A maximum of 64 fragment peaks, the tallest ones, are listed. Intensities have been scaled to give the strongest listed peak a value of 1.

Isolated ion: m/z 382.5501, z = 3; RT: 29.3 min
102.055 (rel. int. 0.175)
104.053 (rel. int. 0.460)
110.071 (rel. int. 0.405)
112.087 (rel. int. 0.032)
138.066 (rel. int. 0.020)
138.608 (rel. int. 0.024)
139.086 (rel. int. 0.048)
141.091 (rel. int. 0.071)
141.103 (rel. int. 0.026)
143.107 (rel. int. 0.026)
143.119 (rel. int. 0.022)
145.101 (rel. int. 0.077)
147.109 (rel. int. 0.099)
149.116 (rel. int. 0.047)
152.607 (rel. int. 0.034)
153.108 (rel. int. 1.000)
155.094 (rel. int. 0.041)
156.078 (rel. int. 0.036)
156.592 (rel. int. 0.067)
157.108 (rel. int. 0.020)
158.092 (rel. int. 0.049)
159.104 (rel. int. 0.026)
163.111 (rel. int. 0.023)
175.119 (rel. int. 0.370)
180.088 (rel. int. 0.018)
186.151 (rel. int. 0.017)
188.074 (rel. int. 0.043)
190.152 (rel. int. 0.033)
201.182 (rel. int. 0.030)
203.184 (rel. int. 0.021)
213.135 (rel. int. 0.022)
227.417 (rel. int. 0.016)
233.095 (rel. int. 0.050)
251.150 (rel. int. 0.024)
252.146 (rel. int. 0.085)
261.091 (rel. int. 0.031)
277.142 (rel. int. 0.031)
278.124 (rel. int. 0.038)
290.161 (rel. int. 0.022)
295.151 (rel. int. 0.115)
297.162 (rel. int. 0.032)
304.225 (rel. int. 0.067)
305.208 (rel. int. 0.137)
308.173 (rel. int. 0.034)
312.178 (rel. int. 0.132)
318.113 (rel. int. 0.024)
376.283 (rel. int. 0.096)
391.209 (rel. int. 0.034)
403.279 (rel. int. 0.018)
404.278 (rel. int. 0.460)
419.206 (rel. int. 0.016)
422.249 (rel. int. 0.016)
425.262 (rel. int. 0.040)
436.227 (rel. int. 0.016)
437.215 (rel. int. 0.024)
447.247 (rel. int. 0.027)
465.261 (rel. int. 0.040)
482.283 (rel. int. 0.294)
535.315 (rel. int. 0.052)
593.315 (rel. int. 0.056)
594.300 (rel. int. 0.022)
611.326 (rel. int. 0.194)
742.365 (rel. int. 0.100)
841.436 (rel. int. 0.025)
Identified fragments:
175.119 → y(1)
312.178 → y(2)
156.592 → y(2) 2+
425.262 → y(3)
213.135 → y(3) 2+
482.283 → y(4)
611.326 → y(5)
742.365 → y(6)
404.278 → b(1)
157.108 → y(1)-H2O
158.092 → y(1)-NH3
295.151 → y(2)-NH3
465.261 → y(4)-NH3
593.315 → y(5)-H2O
594.300 → y(5)-NH3
297.162 → y(5)-H2O 2+
376.283 → a(1)
233.095 → int. ME-CO
251.150 → int. LH
261.091 → int. ME
308.173 → int. GLH
318.113 → int. MEG
437.215 → int. EGLH
102.055 → imm. E
104.053 → imm. M
110.071 → imm. H
112.087 → imm. R-NH3
Ranking:
1. [iTRAQ8plex]-VMEGLHR	secure, 99%
Share of listed intensity explained: 59%
Bonds covered: 6 of 6
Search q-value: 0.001
Measured neutral mass: 1144.628 Da

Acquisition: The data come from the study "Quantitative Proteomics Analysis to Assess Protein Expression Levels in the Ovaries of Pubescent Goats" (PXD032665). The sample was obtained from Capra hircus. Proteins were proteolysed with trypsin. Spectra were acquired on Q Exactive HF.